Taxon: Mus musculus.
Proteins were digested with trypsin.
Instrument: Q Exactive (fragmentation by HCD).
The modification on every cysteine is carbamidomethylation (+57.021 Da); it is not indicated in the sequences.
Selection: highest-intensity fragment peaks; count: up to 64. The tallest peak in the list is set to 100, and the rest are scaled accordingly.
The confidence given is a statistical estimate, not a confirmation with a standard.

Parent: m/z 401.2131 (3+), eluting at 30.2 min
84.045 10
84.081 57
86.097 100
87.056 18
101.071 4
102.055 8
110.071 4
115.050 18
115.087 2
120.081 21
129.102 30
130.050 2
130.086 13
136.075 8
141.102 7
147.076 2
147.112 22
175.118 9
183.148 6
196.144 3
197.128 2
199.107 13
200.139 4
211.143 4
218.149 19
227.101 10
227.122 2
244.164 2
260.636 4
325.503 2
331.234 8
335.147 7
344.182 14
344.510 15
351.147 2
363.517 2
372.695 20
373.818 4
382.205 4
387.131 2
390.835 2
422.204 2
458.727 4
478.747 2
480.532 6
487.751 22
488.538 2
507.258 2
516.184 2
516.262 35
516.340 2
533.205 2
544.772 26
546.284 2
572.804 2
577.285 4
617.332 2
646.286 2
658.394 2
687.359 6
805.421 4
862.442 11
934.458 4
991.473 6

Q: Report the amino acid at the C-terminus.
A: K = lysine.

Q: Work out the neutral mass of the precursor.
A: 1200.617 Da, which is the difference m/z − 1.00728 multiplied by 3.

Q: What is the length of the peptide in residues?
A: Peptide length = 9 residues.

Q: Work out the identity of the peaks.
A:
mz,ion
147.112,y1
218.149,y2
331.234,y3
862.442,y6
544.772,y8++
363.517,y8+++
211.143,b2
129.102,y1-H2O
130.086,y1-NH3
200.139,y2-H2O
183.148,a2
387.131,int. PEC
84.045,Imm-E-H2O
84.081,Imm-K-NH3
86.097,Imm-L/I
102.055,Imm-E

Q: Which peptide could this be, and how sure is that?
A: LPECEK[GG]LAK [99%]